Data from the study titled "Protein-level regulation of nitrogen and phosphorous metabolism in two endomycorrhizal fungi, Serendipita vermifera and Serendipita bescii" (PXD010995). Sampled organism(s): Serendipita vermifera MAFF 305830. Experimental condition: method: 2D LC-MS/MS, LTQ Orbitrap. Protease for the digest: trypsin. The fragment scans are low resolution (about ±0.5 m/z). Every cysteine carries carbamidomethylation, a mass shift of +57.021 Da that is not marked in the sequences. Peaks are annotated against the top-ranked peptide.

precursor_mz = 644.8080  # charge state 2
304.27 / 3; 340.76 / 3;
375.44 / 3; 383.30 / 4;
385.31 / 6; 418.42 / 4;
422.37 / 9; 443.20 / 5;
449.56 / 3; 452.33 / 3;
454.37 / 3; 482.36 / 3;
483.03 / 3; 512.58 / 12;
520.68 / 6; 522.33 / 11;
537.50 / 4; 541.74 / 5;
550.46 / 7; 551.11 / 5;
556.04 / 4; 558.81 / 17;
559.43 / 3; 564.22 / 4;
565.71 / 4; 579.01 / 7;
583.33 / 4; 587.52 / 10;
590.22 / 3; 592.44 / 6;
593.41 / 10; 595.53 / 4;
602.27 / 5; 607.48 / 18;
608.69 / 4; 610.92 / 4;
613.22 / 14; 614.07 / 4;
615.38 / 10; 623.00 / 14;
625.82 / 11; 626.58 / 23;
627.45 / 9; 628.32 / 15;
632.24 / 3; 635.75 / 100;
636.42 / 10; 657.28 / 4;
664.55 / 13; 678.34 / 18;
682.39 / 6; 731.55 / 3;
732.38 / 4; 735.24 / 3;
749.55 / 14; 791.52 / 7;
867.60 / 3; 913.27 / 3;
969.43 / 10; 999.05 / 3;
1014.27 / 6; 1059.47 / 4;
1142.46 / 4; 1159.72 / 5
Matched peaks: 422.37 = y3 +M[+15.9949]QK, 550.46 = y4 +Q, 607.48 = y5 +G, 678.34 = y6 +A, 749.55 = y7 +A, 969.43 = y9 +GY, 558.81 = y10^2 +F, 682.39 = b7, 867.60 = b9 +GQ, 732.38 = y7-NH3, 522.33 = b5-H2O, 593.41 = b6-H2O, 664.55 = b7-H2O, 512.58 = a5, 635.75 = precursor-H2O^2
Top candidate: ATFGYAAGQM[+15.9949]QK
Confidence in the match: very strong, 99%
Other candidates: none
Chemical formula: C56H85N15O18S
Theoretical neutral mass: 1287.5918 Da
Mass error: +7.5 ppm
Matched intensity: 48%
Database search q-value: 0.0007
Neutral mass: 1287.601 Da
Residues the ladder does not order: A1-T2, G4-Y5, M10-K12